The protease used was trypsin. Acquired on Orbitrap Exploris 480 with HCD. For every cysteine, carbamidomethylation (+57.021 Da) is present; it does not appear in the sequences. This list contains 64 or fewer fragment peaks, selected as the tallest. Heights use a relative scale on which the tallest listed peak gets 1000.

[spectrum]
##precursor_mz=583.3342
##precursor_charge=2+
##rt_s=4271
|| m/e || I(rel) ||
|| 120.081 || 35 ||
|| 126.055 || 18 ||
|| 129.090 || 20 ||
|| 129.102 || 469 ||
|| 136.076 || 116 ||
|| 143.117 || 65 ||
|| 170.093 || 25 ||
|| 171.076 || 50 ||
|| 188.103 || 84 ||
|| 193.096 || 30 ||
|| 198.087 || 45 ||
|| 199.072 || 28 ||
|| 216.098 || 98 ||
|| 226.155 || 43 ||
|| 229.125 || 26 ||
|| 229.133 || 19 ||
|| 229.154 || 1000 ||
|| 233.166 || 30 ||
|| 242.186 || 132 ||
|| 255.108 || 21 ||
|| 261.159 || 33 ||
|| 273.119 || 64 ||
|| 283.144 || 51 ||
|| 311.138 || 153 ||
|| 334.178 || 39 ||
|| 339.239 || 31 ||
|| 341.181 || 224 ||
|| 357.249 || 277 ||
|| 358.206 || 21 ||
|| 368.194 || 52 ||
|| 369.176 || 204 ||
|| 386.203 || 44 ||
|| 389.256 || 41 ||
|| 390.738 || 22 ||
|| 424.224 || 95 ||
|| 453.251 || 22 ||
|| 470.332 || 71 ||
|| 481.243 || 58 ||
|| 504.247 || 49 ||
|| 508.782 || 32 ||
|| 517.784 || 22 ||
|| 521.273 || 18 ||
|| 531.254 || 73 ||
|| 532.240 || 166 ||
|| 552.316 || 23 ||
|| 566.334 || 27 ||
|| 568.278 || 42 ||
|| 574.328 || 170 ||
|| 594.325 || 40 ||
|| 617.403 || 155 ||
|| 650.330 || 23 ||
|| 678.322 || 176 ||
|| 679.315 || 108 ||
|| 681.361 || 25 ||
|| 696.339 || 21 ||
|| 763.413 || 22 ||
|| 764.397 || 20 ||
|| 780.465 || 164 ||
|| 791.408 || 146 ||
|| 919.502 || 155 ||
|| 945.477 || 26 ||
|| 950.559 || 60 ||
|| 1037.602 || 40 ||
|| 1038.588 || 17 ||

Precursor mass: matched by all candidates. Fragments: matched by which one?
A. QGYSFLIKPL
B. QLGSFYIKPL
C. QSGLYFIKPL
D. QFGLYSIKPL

Choice C, QSGLYFIKPL. Match counts for b and y ions: 6 for A, 9 for B, 12 for C and 6 for D.

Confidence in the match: 99%
Peaks accounted for:
- 229.154: y2
- 357.249: y3
- 470.332: y4
- 617.403: y5
- 780.465: y6
- 390.738: y6++
- 1037.602: y9
- 216.098: b2
- 273.119: b3
- 386.203: b4
- 696.339: b6
- 517.784: b9++
- 339.239: y3-H2O
- 198.087: b2-H2O
- 199.072: b2-NH3
- 255.108: b3-H2O
- 368.194: b4-H2O
- 369.176: b4-NH3
- 531.254: b5-H2O
- 532.240: b5-NH3
- 678.322: b6-H2O
- 679.315: b6-NH3
- 791.408: b7-H2O
- 919.502: b8-H2O
- 508.782: b9-H2O++
- 188.103: a2
- 358.206: a4
- 574.328: parent-H2O++
- 226.155: internal KP
- 233.166: internal FI-CO
- 242.186: internal IK
- 261.159: internal FI
- 283.144: internal YF-CO
- 311.138: internal YF
- 334.178: internal GLY
- 389.256: internal FIK
- 424.224: internal LYF
- 481.243: internal GLYF
- 552.316: internal YFIK
- 120.081: imm. F
- 136.076: imm. Y